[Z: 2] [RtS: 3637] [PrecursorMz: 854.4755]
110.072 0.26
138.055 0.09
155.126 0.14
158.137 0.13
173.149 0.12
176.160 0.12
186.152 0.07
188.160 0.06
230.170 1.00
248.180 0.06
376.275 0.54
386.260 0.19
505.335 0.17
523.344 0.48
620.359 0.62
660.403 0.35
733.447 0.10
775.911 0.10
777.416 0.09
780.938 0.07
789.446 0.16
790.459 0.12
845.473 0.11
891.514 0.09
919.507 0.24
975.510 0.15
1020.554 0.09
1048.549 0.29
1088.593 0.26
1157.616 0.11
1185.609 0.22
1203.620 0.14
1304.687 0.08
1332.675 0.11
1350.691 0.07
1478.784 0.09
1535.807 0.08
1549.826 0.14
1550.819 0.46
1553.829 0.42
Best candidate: FK(+229.16)DLGEEHFK(+229.16), probability 0.99
Modified residues: a TMT 6/10/11-plex tag on K2 and a TMT 6/10/11-plex tag on K10; Formula: C74[13C]8H124N16[15N]2O21; Monoisotopic mass: 1706.9398 Da; Precursor mass error: -1.9 ppm; Share of listed intensity explained: 71%; Protein match: Albumin (ALB, P02769); Residues: 35-44; Organism: Bos taurus; Neutral mass: 1706.936 Da
Ion assignments: imm H (110.07) | intact tag (230.17) | y1+ (376.28) | b2+ (505.34) | y2+ (523.34) | b3+ (620.36) | y3+ (660.40) | b4+ (733.45) | y9++ (780.94) | y4+ (789.45) | b5+ (790.46) | parent-H2O++ (845.47) | a6+ (891.51) | b6+ (919.51) | y6+ (975.51) | a7+ (1020.55) | b7+ (1048.55) | y7+ (1088.59) | a8+ (1157.62) | b8+ (1185.61) | y8+ (1203.62) | a9+ (1304.69) | b9+ (1332.68)

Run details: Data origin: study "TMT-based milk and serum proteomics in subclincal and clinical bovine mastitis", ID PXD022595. Sample species: Bos taurus. The digestion used trypsin. Source instrument: Q Exactive.